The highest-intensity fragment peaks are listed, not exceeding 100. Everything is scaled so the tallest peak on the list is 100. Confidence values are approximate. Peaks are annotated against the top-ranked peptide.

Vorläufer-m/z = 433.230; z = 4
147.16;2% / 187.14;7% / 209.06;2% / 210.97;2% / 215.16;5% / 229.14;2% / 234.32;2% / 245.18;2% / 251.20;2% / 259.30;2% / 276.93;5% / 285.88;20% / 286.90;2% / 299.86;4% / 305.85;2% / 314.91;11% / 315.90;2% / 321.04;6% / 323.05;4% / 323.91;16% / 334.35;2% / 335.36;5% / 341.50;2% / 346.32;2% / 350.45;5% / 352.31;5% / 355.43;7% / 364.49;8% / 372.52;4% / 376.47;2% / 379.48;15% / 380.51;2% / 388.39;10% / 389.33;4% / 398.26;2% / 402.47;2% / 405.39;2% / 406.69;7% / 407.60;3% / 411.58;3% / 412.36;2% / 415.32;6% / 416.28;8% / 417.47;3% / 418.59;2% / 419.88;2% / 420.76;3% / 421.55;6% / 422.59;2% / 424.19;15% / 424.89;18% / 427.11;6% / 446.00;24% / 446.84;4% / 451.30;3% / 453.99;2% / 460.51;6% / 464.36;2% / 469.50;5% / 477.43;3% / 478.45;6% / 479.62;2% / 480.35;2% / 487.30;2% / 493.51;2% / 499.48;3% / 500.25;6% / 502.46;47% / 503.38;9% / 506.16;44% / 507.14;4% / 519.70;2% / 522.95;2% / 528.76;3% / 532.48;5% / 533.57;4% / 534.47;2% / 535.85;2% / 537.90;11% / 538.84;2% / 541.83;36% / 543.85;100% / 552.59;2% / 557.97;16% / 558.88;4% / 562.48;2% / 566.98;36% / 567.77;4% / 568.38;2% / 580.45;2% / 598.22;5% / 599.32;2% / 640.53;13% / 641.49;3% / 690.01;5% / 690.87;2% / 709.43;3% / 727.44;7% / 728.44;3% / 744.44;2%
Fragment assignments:
mz,ion
215.16,b2
323.91,y5++
352.31,b3
364.49,b6++
388.39,y6++
446.00,y7++
451.30,b4
502.46,y8++
506.16,y12+++
543.85,y13+++
557.97,y9-H2O++
566.98,y9++
640.53,y10++
727.44,b6
728.44,b6 M+1
Potential peptides:
  TLHVFELDEEKLEK - confident
Theoretical neutral mass: 1728.8934 Da | Intensity explained: 47% | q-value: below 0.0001 | Order not fixed by the main ion series: E10-K14

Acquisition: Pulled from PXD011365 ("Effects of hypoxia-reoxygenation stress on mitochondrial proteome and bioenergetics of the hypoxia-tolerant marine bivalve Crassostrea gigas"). Organism: Magallana gigas. Sample conditions: material: gill mitochondria; extract: phosphoprotein-enriched mitochondrial proteins. Enzyme: trypsin. Fragmentation used: CID. Fragments were measured at unit resolution, so match them within 0.5 m/z.